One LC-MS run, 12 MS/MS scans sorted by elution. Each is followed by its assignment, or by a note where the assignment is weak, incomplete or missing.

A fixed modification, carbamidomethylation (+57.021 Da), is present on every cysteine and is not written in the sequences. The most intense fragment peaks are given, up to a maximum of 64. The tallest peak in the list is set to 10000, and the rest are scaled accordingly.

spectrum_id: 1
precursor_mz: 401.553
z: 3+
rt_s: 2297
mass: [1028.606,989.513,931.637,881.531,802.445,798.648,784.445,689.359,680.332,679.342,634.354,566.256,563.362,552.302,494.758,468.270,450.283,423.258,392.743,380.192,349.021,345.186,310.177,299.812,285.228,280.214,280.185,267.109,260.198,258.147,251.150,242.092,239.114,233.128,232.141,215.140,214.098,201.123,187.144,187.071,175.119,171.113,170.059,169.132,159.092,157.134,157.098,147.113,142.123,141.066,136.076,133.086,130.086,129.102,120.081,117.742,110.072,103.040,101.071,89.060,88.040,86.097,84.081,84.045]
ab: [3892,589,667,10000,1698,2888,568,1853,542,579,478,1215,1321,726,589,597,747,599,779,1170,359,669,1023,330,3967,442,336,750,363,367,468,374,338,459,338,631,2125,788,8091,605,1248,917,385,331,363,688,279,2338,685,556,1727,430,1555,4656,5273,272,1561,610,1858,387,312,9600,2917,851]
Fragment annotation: 84.05: imm(E-H2O), 84.08: imm(K-NH3), 86.10: imm(L/I), 88.04: imm(D), 110.07: imm(H), 129.10: y1-H2O, 130.09: y1-NH3, 136.08: imm(Y), 147.11: y1, 187.14: a2, 215.14: b2, 310.18: y2, 345.19: y5²⁺, 380.19: internal IHE, 423.26: y3, 494.76: y8²⁺, 552.30: y4, 689.36: y5, 784.45: y6-H2O, 802.45: y6
Interpretation: TIADIHELYK [99%]
Elemental formula: C55H87N13O17; Monoisotopic mass: 1201.6343 Da; Protein match: 3-methyl-2-oxobutanoate hydroxymethyltransferase (CAALFM_C100510WA, Q5ABB3); Species: Candida albicans; Precursor neutral mass: 1201.637 Da

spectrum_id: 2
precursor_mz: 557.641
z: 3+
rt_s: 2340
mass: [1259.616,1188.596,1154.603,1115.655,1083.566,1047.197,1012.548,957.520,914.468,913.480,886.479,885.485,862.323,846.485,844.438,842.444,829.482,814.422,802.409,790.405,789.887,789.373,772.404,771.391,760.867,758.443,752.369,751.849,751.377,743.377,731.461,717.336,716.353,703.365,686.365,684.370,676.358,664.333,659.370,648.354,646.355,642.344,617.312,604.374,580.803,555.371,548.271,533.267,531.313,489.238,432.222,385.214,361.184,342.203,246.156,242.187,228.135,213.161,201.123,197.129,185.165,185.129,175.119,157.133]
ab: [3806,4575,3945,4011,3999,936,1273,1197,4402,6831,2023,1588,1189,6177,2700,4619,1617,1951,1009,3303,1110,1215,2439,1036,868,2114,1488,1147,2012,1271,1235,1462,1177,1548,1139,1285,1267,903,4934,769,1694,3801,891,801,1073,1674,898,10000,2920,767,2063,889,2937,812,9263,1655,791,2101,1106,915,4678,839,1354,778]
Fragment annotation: 201.12: a2, 242.19: y2-H2O, 531.31: y5, 642.34: y6-NH3, 659.37: y6, 684.37: b6, 758.44: y7, 771.39: b7, 829.48: y8, 842.44: b8, 885.49: a9, 913.48: b9, 1012.55: b10
Interpretation: VEERGLSAAVQAEALK [90%]
Elemental formula: C71H123N21O25; Monoisotopic mass: 1669.8999 Da; Protein match: Small ribosomal subunit protein uS3 (RPS3, A0A1D8PSV5); Species: Candida albicans; Precursor neutral mass: 1669.901 Da

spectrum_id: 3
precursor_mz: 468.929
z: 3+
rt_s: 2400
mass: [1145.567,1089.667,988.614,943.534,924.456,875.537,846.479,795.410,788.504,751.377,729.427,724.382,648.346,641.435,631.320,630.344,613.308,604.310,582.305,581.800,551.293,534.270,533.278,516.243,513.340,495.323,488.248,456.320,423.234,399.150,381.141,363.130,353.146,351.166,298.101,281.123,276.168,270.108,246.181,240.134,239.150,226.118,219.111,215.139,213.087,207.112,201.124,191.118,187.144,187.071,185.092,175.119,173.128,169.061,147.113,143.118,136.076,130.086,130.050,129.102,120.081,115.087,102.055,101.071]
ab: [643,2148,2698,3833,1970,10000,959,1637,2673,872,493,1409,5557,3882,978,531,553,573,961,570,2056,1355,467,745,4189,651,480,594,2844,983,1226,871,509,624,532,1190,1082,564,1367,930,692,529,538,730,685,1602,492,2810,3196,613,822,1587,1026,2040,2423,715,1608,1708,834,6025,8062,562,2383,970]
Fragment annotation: 102.06: a1, 120.08: imm(F), 129.10: y1-H2O, 130.09: y1-NH3, 147.11: y1, 169.06: b2-H2O, 173.13: internal LS-CO, 187.07: b2, 187.14: internal TL-CO, 201.12: internal LS, 215.14: internal TL, 246.18: y2, 298.10: b3-H2O, 399.15: b4-H2O, 456.32: y4, 513.34: y5, 641.44: y6, 788.50: y7, 875.54: y8, 988.61: y9, 1089.67: y10
Interpretation: EGETLSFKGPIVK [99%]
Elemental formula: C64H105N15O20; Monoisotopic mass: 1403.7660 Da; Protein match: NADH-cytochrome b5 reductase 2 (MCR1, Q59M70); Species: Candida albicans; Precursor neutral mass: 1403.765 Da

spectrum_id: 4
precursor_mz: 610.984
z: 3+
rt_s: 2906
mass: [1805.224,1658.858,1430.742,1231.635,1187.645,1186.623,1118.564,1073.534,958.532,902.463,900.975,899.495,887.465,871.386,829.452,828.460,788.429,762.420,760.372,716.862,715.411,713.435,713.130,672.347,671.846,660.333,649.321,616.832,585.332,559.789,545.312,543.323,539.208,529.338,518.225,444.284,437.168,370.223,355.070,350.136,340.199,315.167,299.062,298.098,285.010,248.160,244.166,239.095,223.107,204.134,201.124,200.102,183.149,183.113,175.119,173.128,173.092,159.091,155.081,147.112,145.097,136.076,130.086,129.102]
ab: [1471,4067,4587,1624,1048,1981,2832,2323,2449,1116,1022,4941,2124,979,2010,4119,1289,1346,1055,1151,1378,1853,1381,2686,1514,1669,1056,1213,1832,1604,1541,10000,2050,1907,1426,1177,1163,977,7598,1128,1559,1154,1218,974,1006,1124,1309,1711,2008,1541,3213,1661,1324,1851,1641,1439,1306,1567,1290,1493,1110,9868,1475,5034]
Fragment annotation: 145.10: a2, 155.08: b2-H2O, 173.09: b2, 175.12: y1, 545.31: y4, 559.79: y9²⁺, 660.33: y5, 671.85: y11-NH3²⁺, 788.43: y6, 958.53: y8, 1118.56: y9, 1231.64: y10, 1430.74: y12, 1658.86: y14
Interpretation: ATDIAQICGLKDQIER [99%]
Elemental formula: C76H131N23O27S; Monoisotopic mass: 1829.9305 Da; Protein match: Phosphoribosylformylglycinamidine synthase (ADE6, Q59MZ5); Species: Candida albicans; Precursor neutral mass: 1829.930 Da

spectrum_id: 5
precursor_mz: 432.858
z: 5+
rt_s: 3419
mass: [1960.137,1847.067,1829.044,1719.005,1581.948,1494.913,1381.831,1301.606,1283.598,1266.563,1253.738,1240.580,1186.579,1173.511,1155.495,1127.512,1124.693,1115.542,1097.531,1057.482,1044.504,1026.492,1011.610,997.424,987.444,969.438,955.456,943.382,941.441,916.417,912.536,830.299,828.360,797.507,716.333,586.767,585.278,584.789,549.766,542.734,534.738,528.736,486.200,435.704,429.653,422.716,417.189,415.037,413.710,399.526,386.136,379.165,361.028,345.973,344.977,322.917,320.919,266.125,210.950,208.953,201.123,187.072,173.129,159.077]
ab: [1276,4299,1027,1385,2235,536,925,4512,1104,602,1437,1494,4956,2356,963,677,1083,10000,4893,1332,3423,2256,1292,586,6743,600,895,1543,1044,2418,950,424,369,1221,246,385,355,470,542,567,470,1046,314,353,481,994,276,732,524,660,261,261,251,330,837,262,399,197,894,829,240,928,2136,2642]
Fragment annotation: 173.13: a2, 201.12: b2, 266.13: internal GAH, 797.51: y6, 912.54: y7, 1011.61: y8, 1124.69: y9, 1253.74: y10, 1381.83: y11, 1494.91: y12, 1581.95: y13, 1719.01: y14, 1829.04: y16-H2O, 1847.07: y16, 1960.14: y17
Interpretation: SILGAHSIKELVDQLKRPR [99%]
Elemental formula: C95H166N30O27; Monoisotopic mass: 2159.2539 Da; Precursor neutral mass: 2159.254 Da

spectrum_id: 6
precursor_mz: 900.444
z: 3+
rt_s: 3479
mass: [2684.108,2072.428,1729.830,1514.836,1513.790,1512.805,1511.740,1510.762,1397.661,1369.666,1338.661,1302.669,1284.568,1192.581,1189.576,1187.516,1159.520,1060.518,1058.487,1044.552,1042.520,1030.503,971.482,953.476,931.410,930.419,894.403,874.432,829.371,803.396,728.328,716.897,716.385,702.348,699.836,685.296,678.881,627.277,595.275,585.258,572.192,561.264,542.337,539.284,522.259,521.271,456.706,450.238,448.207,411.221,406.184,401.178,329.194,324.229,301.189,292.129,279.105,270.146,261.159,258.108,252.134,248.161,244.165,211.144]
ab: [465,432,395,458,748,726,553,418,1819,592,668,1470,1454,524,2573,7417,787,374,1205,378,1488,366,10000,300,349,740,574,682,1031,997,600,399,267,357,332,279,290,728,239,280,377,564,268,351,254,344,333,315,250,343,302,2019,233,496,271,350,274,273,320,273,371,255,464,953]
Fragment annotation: 211.14: internal PI, 248.16: y2, 258.11: internal QE, 261.16: internal IF, 270.15: y4²⁺, 292.13: internal YQ, 324.23: internal PII, 401.18: b3, 406.18: b7-H2O²⁺, 411.22: y3, 456.71: b8-H2O²⁺, 521.27: y4-H2O, 522.26: y4-NH3, 539.28: y4, 542.34: internal PIIFA, 561.26: internal PATYQ, 585.26: b10-H2O²⁺, 627.28: b5, 702.35: y5, 728.33: b6, 803.40: y6, 829.37: b7, 874.43: y7, 930.42: b8, 953.48: y8-H2O, 971.48: y8, 1042.52: y9, 1058.49: b9, 1159.52: a10, 1187.52: b10, 1189.58: y10, 1284.57: b11, 1302.67: y11, 1369.67: a12, 1397.66: b12, 1510.76: b13, 1512.81: y13
Interpretation: REDPETTTQEPIIFAPATYQYTK [99%]
Elemental formula: C121H183N29O41; Monoisotopic mass: 2698.3126 Da; Protein match: pyridoxal 5'-phosphate synthase (PDX3, A0A1D8PSU2); Species: Candida albicans; Precursor neutral mass: 2698.310 Da

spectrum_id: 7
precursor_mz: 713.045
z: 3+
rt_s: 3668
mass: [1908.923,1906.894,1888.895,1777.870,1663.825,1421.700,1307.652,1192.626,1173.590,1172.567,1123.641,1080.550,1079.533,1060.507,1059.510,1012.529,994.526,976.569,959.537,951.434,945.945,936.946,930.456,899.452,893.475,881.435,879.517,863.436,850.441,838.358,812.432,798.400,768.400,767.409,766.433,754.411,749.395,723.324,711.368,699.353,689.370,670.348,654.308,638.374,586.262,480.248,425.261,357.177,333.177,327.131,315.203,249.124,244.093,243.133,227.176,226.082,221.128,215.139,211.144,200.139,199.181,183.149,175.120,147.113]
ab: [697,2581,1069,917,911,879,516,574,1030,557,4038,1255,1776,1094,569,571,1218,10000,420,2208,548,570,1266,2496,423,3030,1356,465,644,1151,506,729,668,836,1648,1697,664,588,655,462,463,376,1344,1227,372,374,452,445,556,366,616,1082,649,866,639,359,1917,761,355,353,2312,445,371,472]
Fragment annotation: 147.11: y1, 200.14: y2-H2O, 315.20: y3, 586.26: b5, 699.35: b6, 754.41: y7, 812.43: b7
Interpretation: YVHGEIISIEEIPNDLPAK [90%]
Elemental formula: C97H153N23O31; Monoisotopic mass: 2136.1103 Da; Protein match: PCI domain-containing protein (TIF33, Q59TB4); Species: Candida albicans; Precursor neutral mass: 2136.113 Da
Probably mixed in: IIENLENDIKLDENFGEK, charge 3, m/z 711.70; its peaks: 227.18: b2, 333.18: y3, 480.25: y4, 838.36: y7, 1079.53: y9, 1192.63: y10, 1307.65: y11, 1421.70: y12, 1663.83: y14, 1777.87: y15, 1906.89: y16

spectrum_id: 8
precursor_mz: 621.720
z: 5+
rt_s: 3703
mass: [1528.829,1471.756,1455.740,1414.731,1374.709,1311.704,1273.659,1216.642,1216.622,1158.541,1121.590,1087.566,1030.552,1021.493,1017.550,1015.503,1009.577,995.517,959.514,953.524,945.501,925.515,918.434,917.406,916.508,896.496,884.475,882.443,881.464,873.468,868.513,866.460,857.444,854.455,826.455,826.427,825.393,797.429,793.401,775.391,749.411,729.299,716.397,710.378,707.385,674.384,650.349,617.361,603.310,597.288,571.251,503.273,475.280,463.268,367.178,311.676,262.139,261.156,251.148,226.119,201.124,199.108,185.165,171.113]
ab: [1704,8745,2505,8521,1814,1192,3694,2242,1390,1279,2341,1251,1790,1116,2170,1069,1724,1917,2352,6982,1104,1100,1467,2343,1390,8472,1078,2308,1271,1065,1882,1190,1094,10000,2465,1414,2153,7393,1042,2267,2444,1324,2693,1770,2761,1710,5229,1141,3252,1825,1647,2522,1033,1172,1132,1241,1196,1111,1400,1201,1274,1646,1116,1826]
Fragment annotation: 251.15: b2, 503.27: b9²⁺, 710.38: y13-H2O²⁺, 775.39: b7-H2O, 793.40: b7, 825.39: b16-H2O²⁺, 873.47: y8, 1015.50: b19-H2O²⁺, 1216.64: b12-H2O, 1273.66: b13-H2O
Interpretation: HLVNNNTVIAASGNFDHDKLADAIEANLK [60%]
Precursor neutral mass: 3103.564 Da

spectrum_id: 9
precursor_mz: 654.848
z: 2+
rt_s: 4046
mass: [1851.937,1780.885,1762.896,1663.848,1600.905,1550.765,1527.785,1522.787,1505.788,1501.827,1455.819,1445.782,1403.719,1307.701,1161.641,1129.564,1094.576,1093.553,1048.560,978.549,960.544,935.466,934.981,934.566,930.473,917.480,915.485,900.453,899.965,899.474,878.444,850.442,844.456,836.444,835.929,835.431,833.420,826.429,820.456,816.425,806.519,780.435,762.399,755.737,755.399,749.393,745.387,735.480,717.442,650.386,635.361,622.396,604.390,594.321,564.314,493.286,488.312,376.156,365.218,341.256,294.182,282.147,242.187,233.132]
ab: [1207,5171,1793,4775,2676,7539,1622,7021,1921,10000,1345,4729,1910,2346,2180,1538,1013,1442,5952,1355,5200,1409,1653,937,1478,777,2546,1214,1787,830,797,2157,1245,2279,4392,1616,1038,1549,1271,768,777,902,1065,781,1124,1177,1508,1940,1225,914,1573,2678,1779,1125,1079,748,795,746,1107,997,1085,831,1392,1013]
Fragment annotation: 233.13: a2, 376.16: b3, 488.31: y4, 820.46: y7, 1048.56: y9, 1161.64: y10
Interpretation: M(ox)LDINAFLVEK [90%]
Elemental formula: C59H97N13O18S; Monoisotopic mass: 1307.6795 Da; Protein match: Serine--tRNA ligase, cytoplasmic (SES1, Q9HGT6); Species: Candida albicans; Precursor neutral mass: 1307.681 Da

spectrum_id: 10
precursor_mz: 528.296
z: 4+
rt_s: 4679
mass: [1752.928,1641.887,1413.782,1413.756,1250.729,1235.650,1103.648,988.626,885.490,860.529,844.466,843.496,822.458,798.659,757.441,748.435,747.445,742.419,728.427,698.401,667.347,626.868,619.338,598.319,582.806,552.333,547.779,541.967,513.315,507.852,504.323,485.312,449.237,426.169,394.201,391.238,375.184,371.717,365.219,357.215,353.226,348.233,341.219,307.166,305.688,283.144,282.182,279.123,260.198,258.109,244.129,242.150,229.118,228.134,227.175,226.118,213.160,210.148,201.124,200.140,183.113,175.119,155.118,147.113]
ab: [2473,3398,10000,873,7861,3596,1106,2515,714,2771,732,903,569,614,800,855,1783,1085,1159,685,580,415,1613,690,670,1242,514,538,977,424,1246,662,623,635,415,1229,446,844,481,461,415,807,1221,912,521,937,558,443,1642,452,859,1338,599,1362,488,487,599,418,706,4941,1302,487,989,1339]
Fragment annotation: 147.11: y1, 200.14: a2, 201.12: internal EV-CO, 227.18: internal LL, 228.13: b2, 229.12: internal EV, 242.15: internal LQ, 244.13: internal DK, 258.11: internal QE, 260.20: y2, 341.22: b3, 357.22: internal DKL, 365.22: y6-H2O²⁺, 391.24: y3, 426.17: internal YFD, 485.31: internal DKLK, 504.32: y4, 552.33: y9²⁺, 598.32: b5, 698.40: y11-H2O²⁺, 747.45: y6, 843.50: y7-NH3, 860.53: y7, 885.49: y14²⁺, 988.63: y8, 1103.65: y9, 1250.73: y10, 1413.78: y11, 1641.89: y13, 1752.93: y14-NH3
Interpretation: NLLQEVYFDKLKDIMLK [99%]
Elemental formula: C98H160N22O27S; Monoisotopic mass: 2109.1544 Da; Protein match: F-actin-capping protein subunit beta (CAALFM_C401950WA, Q5AMP9); Species: Candida albicans; Precursor neutral mass: 2109.155 Da

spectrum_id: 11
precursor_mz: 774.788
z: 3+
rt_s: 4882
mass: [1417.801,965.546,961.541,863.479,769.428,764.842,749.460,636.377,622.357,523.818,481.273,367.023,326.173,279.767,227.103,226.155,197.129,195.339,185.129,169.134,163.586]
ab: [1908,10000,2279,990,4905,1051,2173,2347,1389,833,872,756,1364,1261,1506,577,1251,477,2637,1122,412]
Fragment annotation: 169.13: internal VP-CO, 185.13: b2, 197.13: internal VP, 226.16: internal PK, 227.10: internal PE, 326.17: internal VPE, 622.36: y5, 636.38: internal PKAPEL, 769.43: y6, 965.55: y8, 1417.80: y12
Interpretation: LAVPEVPKAPELIPVFTFNLK [90%]
Elemental formula: C113H180N24O28; Monoisotopic mass: 2321.3399 Da; Protein match: Uncharacterized protein (CAALFM_C103510CA, A0A1D8PD11); Species: Candida albicans; Precursor neutral mass: 2321.342 Da

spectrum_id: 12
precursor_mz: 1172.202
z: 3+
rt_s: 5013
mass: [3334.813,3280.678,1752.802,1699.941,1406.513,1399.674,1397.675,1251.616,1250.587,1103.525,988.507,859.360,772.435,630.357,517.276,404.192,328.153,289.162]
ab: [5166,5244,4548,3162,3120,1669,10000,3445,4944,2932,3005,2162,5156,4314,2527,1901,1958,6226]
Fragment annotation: 289.16: y2, 404.19: y3, 517.28: y4, 630.36: y5, 772.44: y7, 988.51: y9, 1103.53: y10, 1250.59: y11, 1397.68: y12, 1752.80: y15
Interpretation: HTVFVDSIEEQESFNPEEFFDTDAALLDNR [90%]
Elemental formula: C155H224N38O56; Monoisotopic mass: 3513.5848 Da; Protein match: U3 small nucleolar RNA-associated protein 11 (CAALFM_CR03360WA, Q59UH8); Species: Candida albicans; Precursor neutral mass: 3513.584 Da

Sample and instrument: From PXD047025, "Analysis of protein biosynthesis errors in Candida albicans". The sample material stems from Candida albicans. The sample: strain: T0; genotype: wild type; material: cells; medium: YPD; time: exponential phase (OD 1.0-1.5). The sample was digested using trypsin. The instrument used was Q Exactive.